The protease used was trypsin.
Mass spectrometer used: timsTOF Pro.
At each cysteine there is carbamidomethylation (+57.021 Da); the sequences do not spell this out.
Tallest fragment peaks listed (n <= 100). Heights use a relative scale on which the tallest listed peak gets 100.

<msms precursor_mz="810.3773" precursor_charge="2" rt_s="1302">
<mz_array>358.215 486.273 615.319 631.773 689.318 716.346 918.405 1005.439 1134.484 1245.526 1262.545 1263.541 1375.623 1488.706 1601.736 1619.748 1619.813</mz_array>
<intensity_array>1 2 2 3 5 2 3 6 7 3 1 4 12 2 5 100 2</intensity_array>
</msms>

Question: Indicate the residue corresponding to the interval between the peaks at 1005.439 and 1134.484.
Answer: Delta = 129.045; match: glutamate (E) (residue mass 129.043).

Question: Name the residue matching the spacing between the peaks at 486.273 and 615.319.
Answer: The gap is 129.046, which matches glutamate (E), residue mass 129.043.

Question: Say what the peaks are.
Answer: 1619.748 parent, 1375.623 y11, 1134.484 y9, 1005.439 y8, 631.773 y10^2, 918.405 y7, 716.346 y5, 486.273 b4, 1488.706 y12, 615.319 b5, 1262.545 y10, 358.215 b3

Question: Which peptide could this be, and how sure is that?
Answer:
* MILQESSDQEFHR (0.99)